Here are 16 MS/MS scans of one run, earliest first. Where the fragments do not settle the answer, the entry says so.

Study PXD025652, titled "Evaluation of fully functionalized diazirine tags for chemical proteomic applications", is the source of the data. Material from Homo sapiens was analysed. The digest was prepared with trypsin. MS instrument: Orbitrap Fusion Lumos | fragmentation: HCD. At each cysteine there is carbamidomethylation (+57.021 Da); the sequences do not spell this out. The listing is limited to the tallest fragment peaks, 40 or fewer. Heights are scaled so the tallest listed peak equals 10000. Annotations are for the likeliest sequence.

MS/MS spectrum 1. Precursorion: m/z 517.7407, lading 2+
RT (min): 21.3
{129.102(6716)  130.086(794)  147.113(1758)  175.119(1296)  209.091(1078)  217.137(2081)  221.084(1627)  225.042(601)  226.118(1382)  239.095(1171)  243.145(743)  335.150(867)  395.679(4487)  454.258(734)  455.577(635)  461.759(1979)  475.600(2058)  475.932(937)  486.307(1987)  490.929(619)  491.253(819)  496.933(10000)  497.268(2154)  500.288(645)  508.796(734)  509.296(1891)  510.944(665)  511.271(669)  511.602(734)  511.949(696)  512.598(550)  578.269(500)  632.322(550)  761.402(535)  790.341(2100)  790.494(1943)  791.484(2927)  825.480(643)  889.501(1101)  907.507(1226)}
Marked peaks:
175.119: y1
335.150: y2
578.269: y4
790.341: y6
395.679: y6 2+
217.137: a2
Putative peptide: MLPDKDCR (leaning)

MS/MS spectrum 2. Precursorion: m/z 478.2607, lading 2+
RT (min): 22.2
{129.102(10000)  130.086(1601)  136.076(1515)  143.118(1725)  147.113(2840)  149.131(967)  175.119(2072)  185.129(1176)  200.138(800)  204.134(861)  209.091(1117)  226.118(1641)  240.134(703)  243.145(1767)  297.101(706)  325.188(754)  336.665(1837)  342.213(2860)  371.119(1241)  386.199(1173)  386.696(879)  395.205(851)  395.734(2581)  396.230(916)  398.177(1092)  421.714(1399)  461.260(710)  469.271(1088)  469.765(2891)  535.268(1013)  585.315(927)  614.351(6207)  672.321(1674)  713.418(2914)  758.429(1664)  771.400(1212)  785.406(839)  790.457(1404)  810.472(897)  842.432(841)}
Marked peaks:
175.119: y1
535.268: y4
672.321: y5
336.665: y5 2+
771.400: y6
386.199: y6 2+
842.432: y7
421.714: y7 2+
185.129: b2
Putative peptide: IAVHCTVR (fairly confident)

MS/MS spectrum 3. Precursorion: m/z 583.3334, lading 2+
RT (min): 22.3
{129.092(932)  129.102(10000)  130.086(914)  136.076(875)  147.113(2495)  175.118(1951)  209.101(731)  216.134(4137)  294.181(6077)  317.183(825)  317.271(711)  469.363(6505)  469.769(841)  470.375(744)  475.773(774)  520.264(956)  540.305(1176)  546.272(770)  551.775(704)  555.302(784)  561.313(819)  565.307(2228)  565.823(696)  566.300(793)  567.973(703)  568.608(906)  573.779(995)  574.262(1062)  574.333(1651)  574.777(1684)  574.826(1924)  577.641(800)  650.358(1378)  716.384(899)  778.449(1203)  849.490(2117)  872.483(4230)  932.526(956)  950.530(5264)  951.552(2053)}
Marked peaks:
147.113: y1
294.181: y2
650.358: y5
778.449: y6
849.490: y7
950.530: y8
475.773: y8 2+
216.134: b2
317.183: b3
872.483: b8
129.102: y1-H2O
130.086: y1-NH3
932.526: y8-H2O
574.333: parent-H2O 2+
574.826: parent-NH3 2+
Putative peptide: SKTAKLQDFK (confident)

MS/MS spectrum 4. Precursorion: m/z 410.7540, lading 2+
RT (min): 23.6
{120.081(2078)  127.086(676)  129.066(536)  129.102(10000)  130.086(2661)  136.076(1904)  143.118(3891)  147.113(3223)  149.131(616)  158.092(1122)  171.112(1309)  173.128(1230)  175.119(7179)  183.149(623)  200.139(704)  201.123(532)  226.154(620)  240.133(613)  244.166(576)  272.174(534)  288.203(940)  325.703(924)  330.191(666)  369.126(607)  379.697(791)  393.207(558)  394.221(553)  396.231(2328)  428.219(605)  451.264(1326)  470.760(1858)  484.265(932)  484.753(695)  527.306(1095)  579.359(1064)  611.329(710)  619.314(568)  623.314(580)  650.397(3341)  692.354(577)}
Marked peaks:
175.119: y1
288.203: y2
451.264: y3
579.359: y4
650.397: y5
325.703: y5 2+
171.112: b2
158.092: y1-NH3
143.118: a2
136.076: imm Y
Putative peptide: AVAKYLR (fairly confident)

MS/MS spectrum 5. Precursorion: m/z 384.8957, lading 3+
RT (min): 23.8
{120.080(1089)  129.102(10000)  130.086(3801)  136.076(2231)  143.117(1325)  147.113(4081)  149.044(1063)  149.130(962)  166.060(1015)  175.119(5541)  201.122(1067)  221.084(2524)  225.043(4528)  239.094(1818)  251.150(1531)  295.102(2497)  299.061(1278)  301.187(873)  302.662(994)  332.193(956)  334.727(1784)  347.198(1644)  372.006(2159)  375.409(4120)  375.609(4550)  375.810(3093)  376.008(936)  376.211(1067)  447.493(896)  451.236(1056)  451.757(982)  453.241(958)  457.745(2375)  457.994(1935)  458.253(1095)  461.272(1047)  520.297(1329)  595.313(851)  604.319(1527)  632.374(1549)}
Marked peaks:
147.113: y1
461.272: y4
520.297: y9 2+
251.150: b2
129.102: y1-H2O
130.086: y1-NH3
Putative peptide: IHAEIKNSLK (confident)

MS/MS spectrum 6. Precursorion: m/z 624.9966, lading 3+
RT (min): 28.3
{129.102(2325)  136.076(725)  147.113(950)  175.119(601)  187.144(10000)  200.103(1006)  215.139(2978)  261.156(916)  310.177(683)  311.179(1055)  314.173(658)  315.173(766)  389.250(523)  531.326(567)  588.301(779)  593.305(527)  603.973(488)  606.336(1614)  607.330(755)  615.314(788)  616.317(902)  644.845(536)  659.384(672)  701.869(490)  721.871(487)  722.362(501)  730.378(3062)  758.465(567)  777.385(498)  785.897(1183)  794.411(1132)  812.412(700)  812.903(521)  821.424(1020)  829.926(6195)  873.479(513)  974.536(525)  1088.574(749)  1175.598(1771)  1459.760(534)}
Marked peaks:
147.113: y1
261.156: y2
389.250: y3
531.326: y5
659.384: y6
873.479: y8
974.536: y9
1088.574: y10
1175.598: y11
588.301: y11 2+
644.845: y12 2+
701.869: y13 2+
1459.760: y14
730.378: y14 2+
794.411: y15 2+
829.926: y16 2+
215.139: b2
129.102: y1-H2O
721.871: y14-NH3 2+
785.897: y15-NH3 2+
821.424: y16-NH3 2+
187.144: a2
200.103: int AQ
Putative peptide: TIAQGNLSNTDVQAAKNK (confident)

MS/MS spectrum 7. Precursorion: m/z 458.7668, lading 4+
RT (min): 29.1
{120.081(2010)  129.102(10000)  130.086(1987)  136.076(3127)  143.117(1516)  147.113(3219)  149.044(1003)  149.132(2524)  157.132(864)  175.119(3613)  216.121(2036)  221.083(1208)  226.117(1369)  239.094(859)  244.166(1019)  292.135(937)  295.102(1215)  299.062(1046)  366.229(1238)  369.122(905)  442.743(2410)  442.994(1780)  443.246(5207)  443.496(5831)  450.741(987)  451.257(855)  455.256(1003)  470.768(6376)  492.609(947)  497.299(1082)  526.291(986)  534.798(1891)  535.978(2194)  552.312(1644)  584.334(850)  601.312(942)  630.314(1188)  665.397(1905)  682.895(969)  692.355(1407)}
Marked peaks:
175.119: y1
470.768: y8 2+
534.798: y9 2+
584.334: y10 2+
552.312: b5
665.397: b6
Putative peptide: SHTILLVQPTKRPEGR (fairly confident)

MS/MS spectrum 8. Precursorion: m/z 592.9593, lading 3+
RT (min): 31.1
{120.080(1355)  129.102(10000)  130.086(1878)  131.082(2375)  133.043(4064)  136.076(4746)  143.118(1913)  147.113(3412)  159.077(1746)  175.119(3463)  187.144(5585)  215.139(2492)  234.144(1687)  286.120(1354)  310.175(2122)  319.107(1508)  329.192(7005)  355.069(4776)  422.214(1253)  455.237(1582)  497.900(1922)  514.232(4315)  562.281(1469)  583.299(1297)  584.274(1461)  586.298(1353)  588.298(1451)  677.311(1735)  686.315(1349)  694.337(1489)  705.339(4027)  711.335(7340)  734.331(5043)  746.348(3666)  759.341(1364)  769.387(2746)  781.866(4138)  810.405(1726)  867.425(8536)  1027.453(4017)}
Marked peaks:
147.113: y1
234.144: y2
746.348: y13 2+
497.900: y13 3+
781.866: y14 2+
215.139: b2
129.102: y1-H2O
130.086: y1-NH3
187.144: a2
133.043: imm C(cam)
Putative peptide: TIAPCQKAMQDAEVSK (fairly confident)

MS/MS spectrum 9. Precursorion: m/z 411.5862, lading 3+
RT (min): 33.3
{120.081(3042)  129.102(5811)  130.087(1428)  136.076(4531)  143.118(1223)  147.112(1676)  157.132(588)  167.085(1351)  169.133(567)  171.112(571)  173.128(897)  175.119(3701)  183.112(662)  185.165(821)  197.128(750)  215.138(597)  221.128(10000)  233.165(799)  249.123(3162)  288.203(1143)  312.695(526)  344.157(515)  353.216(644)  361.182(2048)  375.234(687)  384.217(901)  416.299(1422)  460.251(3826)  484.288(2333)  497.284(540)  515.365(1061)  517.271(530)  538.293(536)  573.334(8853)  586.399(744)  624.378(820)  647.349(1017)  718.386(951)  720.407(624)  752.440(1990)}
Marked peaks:
175.119: y1
288.203: y2
416.299: y3
515.365: y4
586.399: y5
375.234: y6 2+
484.288: b4
647.349: b5
718.386: b6
120.081: b2-NH3 2+
136.076: imm Y
Putative peptide: RVIDYAVKIR (fairly confident)

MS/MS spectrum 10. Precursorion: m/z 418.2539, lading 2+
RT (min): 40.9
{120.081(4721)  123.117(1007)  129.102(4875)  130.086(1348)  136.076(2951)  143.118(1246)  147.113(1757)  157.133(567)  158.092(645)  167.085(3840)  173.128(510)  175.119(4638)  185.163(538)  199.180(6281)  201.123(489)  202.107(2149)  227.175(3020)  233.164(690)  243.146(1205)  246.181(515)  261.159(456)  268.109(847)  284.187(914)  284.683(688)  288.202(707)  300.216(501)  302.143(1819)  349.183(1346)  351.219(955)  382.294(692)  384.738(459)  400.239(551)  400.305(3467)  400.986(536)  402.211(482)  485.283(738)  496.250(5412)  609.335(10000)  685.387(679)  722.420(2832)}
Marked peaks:
175.119: y1
349.183: y3
496.250: y4
609.335: y5
722.420: y6
227.175: b2
158.092: y1-NH3
199.180: a2
233.164: int IF-CO
261.159: int IF
120.081: imm F
Putative peptide: ILIFSSR (fairly confident)

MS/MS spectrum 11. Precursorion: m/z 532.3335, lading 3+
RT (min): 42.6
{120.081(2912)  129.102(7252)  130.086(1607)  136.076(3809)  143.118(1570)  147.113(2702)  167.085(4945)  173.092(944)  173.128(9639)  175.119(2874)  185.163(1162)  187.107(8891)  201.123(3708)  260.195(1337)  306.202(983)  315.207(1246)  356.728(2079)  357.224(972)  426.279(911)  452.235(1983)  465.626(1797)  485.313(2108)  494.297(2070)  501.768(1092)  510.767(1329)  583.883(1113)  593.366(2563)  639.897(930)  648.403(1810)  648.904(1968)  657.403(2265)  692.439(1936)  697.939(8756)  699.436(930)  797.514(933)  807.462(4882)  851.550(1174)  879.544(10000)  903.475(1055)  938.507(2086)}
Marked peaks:
147.113: y1
485.313: y5
797.514: y8
583.883: y11 2+
648.403: y12 2+
697.939: y13 2+
465.626: y13 3+
201.123: b2
129.102: y1-H2O
130.086: y1-NH3
639.897: y12-NH3 2+
173.128: a2
648.904: y12 2+ isotope
Putative peptide: SIVEKIQAKLPGIAK (fairly confident)
Likely interfering peptide: RKTVTAMDVVYALK (3+), giving y2 260.195, y4 494.297, y5 593.366, b6 657.403, y7 807.462, b8 903.475

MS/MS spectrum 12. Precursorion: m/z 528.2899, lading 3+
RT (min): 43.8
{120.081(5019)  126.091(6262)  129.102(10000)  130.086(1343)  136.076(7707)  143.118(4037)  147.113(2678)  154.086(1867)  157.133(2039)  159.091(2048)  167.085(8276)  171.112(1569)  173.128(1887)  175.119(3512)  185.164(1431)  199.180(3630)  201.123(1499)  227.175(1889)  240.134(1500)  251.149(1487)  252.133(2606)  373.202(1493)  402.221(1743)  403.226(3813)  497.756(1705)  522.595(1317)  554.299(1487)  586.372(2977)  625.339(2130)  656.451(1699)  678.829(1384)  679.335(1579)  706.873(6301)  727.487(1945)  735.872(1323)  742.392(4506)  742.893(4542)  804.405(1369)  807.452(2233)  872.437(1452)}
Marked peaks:
175.119: y1
625.339: y10 2+
706.873: y11 2+
742.392: y12 2+
171.112: b2
804.405: b6
143.118: a2
136.076: imm Y
159.091: imm W
742.893: y12 2+ isotope
Putative peptide: VAYWRQAGLSYIR (leaning)

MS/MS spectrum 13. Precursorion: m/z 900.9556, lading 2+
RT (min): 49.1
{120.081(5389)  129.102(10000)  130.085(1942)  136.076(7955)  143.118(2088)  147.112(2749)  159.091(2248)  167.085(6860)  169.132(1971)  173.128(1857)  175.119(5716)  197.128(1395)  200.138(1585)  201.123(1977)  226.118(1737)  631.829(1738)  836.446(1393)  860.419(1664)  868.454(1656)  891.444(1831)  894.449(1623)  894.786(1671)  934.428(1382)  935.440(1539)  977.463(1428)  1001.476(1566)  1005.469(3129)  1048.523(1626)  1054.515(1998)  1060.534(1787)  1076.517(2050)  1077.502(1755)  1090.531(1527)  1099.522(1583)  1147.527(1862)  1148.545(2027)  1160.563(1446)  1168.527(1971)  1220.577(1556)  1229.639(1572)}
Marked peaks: -
Putative peptide: none found

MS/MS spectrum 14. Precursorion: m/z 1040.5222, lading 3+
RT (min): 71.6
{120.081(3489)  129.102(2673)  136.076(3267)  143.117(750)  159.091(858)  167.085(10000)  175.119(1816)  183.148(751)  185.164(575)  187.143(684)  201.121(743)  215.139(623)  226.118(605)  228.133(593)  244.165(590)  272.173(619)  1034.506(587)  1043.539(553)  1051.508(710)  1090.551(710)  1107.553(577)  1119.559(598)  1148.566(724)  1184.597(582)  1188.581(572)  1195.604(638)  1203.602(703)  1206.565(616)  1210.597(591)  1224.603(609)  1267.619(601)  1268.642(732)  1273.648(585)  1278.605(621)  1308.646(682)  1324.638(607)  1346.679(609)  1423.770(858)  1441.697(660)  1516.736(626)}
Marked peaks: -
Putative peptide: unidentified

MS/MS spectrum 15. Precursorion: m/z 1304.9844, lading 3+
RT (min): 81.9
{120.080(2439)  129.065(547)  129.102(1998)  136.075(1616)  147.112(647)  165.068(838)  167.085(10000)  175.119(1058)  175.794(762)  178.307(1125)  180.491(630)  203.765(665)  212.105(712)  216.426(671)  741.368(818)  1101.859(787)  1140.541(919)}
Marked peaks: -
Putative peptide: none found

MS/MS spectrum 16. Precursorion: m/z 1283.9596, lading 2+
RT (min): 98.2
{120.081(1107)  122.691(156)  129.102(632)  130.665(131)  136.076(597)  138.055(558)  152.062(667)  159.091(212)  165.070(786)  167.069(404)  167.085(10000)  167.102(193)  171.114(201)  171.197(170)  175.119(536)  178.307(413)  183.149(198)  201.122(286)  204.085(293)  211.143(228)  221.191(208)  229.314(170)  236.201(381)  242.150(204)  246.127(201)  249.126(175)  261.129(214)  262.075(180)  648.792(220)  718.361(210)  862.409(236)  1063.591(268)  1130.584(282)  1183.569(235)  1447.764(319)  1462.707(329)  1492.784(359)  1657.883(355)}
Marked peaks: -
Putative peptide: no confident match